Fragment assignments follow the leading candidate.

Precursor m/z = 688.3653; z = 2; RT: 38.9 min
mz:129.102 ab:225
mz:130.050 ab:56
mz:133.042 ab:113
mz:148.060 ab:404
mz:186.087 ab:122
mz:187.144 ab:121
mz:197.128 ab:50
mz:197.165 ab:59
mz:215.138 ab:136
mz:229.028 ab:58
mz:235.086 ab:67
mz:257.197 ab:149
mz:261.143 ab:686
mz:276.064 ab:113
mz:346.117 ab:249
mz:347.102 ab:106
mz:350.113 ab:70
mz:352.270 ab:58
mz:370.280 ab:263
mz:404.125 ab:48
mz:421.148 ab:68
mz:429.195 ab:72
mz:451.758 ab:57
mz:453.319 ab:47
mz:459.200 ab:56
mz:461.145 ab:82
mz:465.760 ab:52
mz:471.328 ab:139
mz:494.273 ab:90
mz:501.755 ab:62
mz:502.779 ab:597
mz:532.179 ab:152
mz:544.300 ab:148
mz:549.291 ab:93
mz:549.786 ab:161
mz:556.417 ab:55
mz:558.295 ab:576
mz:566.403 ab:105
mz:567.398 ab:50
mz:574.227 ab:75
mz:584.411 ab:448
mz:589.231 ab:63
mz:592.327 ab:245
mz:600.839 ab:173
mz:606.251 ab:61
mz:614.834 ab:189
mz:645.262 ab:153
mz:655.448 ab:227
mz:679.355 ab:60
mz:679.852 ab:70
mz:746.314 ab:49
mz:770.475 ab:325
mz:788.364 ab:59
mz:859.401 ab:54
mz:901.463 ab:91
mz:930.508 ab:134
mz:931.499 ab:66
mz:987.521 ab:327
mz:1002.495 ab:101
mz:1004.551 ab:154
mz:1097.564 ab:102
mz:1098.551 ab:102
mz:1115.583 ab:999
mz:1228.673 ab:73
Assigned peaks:
y1 +E: 148.060
y2 +L: 261.143
y5 +C[+57.0215]GQ: 606.251
b2 +KK: 257.197
b3 +I: 370.280
b4 +T: 471.328
b5 +I: 584.411
b6 +A: 655.448
b7 +D: 770.475
b8 +C[+57.0215]: 930.508
b8++: 465.760
b9 +G: 987.521
b9++: 494.273
b10 +Q: 1115.583
b10++: 558.295
b11 +L: 1228.673
b11++: 614.834
y1-H2O: 130.050
y4-NH3: 429.195
y5-NH3: 589.231
b3-H2O: 352.270
b4-H2O: 453.319
b5-H2O: 566.403
b10-H2O: 1097.564
b10-NH3: 1098.551
b10-H2O++: 549.291
b10-NH3++: 549.786
a5: 556.417
parent-H2O++: 679.355
parent-NH3++: 679.852
int(GQ): 186.087
int(IT-CO): 187.144
int(IT-H2O): 197.128
int(IT): 215.138
int(DC[+57.0215]): 276.064
int(C[+57.0215]GQ): 346.117
int(ADC[+57.0215]): 347.102
int(ADC[+57.0215]G): 404.125
int(C[+57.0215]GQL): 459.200
int(DC[+57.0215]GQ): 461.145
immonium C(cam): 133.042
Putative peptide: KKITIADC[+57.0215]GQLE (99%)
Formula: C58H102N16O20S
Monoisotopic mass: 1374.7177 Da
Error: -1.2 ppm
Bonds covered: 10 of 11
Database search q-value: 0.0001
Taxon: Homo sapiens

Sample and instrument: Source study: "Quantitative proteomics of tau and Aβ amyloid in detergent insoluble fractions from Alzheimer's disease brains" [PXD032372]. The origin of the sample is Homo sapiens. Experimental condition: material: frontal cortex; clinical group: Alzheimer's disease. The digesting enzyme was Lys-N. Recorded with HCD fragmentation (instrument: Orbitrap Eclipse).